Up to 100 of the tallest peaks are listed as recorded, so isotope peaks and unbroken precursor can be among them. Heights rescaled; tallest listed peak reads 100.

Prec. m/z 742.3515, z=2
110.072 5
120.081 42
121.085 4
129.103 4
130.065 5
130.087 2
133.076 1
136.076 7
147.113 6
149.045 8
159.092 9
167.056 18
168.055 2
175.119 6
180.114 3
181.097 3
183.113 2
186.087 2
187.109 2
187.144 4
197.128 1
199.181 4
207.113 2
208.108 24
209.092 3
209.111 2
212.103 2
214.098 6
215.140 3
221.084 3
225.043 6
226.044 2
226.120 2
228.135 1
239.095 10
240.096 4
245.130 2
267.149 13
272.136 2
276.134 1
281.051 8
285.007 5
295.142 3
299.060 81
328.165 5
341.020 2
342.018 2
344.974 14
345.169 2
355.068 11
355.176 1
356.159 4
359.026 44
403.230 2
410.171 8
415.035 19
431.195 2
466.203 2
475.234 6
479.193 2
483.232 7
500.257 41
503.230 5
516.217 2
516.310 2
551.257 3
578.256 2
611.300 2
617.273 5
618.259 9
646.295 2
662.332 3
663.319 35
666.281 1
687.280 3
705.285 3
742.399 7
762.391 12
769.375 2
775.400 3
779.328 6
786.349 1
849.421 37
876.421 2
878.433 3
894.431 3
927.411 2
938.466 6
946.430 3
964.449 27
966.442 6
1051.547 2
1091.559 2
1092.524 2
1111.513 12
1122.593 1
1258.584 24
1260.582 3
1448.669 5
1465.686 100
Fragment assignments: {"175.119": "y1 +R", "500.257": "y4 +PNN", "663.319": "y5 +Y", "762.391": "y6 +V", "849.421": "y7 +S", "964.449": "y8 +N[Deamidated]", "1111.513": "y9 +F", "1258.584": "y10 +F", "226.120": "b2 +QP", "272.136": "y2-NH3", "483.232": "y4-NH3", "646.295": "y5-NH3", "946.430": "y8-H2O", "208.108": "b2-H2O", "209.092": "b2-NH3", "355.176": "b3-H2O", "356.159": "b3-NH3", "503.230": "b4-NH3", "617.273": "b5-H2O", "618.259": "b5-NH3", "705.285": "b6-NH3", "966.442": "b8-H2O", "410.171": "internal-FFN[Deamidated]", "120.081": "imm F", "136.076": "imm Y", "121.085": "imm F isotope", "209.111": "b2-H2O isotope"}
Putative peptide: QPFFN[Deamidated]SVYPNNR, 99%
Molecular formula: C68H94N18O20 | Calculated monoisotopic mass: 1482.6892 Da | Error: -0.5 ppm | Bonds covered: 8 of 11 | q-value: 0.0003 | Precursor neutral mass: 1482.688 Da | Order not shown by the fragments: Q1-P2, P9-N11

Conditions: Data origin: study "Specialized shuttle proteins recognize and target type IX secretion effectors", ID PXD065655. Sample origin: Flavobacterium johnsoniae. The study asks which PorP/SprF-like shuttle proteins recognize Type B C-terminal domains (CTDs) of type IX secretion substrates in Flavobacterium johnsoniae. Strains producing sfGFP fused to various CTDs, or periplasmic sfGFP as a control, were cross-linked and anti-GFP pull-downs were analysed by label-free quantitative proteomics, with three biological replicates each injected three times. Sample details: strain: CJ1827 (streptomycin-resistant derivative of ATCC 17061); material: cell lysate; medium: Casitone Yeast Extract (CYE); extract: anti-GFP co-immunoprecipitation after DSSO cross-linking. The proteins had been digested by trypsin. The mass spectrometer used for acquisition was Q Exactive Plus. Note that fragments of known charge are reported as if singly charged.